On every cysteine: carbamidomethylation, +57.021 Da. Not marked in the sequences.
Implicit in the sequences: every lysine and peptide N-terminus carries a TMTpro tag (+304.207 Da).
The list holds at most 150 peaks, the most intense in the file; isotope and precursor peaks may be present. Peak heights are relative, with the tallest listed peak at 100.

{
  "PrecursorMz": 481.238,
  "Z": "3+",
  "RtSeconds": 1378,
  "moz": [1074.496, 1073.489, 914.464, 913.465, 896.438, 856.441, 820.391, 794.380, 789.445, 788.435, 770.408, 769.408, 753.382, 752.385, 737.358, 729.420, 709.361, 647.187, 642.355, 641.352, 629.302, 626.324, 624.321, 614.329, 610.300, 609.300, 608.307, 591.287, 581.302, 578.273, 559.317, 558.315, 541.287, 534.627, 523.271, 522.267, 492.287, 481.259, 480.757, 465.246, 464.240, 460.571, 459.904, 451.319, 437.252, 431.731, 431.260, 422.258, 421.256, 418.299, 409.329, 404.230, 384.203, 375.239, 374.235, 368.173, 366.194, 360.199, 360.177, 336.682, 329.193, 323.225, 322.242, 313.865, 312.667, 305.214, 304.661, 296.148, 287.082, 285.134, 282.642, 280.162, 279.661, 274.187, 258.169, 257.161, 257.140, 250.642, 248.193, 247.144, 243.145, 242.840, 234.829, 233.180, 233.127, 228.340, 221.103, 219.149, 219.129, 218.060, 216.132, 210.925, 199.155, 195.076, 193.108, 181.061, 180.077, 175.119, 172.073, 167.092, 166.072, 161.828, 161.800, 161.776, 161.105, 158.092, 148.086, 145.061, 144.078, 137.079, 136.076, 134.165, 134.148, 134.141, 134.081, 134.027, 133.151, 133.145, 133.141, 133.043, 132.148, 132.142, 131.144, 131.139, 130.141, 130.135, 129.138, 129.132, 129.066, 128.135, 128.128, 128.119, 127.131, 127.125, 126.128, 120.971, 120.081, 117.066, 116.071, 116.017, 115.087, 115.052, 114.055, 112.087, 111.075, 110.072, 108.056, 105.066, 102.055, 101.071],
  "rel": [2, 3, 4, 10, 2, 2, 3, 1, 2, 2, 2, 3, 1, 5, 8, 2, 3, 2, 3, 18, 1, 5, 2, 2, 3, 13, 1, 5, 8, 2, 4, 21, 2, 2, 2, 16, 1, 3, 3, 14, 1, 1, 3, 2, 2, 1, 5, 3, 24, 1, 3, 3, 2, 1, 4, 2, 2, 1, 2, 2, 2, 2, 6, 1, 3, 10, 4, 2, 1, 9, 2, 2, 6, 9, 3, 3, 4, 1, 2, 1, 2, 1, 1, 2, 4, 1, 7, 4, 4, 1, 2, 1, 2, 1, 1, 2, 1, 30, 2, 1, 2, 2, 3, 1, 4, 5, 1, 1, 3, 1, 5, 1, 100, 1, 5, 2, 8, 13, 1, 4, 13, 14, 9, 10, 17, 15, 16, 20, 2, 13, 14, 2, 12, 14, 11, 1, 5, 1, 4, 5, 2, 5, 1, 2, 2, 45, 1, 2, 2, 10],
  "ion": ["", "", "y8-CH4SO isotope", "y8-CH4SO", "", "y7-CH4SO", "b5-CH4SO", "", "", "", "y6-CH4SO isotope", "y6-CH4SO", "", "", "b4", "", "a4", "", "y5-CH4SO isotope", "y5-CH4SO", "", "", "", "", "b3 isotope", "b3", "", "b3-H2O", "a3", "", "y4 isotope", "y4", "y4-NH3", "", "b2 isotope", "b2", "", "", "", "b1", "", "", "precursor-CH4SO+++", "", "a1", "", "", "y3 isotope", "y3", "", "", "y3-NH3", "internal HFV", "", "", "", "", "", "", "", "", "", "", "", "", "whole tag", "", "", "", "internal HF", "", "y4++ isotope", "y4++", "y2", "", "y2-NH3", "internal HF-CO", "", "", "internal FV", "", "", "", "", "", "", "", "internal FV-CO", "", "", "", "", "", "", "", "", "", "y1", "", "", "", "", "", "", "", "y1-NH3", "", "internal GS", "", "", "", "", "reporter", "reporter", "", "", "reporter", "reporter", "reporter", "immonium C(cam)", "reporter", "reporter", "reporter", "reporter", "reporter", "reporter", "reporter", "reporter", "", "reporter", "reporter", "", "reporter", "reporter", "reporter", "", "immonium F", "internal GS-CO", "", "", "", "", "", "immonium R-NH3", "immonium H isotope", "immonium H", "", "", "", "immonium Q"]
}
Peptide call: CGSQM[+15.9949]HFVR
How sure: 0.99
Modified residues: oxidation on M5; Formula: C54[13C]7H97N17[15N]2O17S2; Matched intensity: 76%; Bonds covered: 8 of 8; Protein: Glucose-6-phosphate 1-dehydrogenase (G6PD, P11413); Organism: Homo sapiens

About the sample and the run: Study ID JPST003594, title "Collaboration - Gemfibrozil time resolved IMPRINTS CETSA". Origin (species): Homo sapiens. Sample details: strain: PC3; fraction: 7. Proteins were digested with trypsin. Recorded with HCD fragmentation (instrument: Q Exactive).